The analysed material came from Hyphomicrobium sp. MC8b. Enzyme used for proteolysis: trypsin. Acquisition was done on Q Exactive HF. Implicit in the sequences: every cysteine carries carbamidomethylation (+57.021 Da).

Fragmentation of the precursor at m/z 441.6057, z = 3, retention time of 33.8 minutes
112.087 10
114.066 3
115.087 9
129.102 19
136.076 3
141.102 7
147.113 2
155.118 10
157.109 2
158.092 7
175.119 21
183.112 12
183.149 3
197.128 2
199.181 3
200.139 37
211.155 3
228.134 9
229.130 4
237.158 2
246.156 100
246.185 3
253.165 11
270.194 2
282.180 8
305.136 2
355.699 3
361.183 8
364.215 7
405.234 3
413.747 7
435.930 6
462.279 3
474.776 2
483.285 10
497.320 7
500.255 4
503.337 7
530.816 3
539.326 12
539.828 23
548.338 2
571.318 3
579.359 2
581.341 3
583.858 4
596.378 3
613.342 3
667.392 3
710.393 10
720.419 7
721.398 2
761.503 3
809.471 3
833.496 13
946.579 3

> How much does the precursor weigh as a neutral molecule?
Multiplying (m/z − 1.00728) by 3 gives a neutral mass of 1321.795 Da.

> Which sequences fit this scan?
NLLRVPLRDAR (99%)

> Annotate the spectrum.
ion	m/z
y1+	175.119
y2+	246.156
y3+	361.183
y6++	364.215
y7++	413.747
y9++	548.338
b2+	228.134
b4+	497.320
b9++	539.326
y1-H2O+	157.109
y1-NH3+	158.092
y2-NH3+	229.130
y4-NH3+	500.255
y5-NH3+	613.342
y6-NH3+	710.393
y6-NH3++	355.699
y7-NH3+	809.471
y7-NH3++	405.234
y8-NH3++	483.285
y9-NH3++	539.828
b5-NH3+	579.359
b9-NH3++	530.816
a2+	200.139
parent-NH3+++	435.930
int. VP	197.128
int. LR	270.194
Imm-R-NH3	112.087

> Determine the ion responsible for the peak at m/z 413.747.
That's y7++ at m/z 413.747, in other words the last 7 residues (VPLRDAR), charge 2+.

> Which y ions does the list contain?
y1, y2, y3, y6, y7 and y9.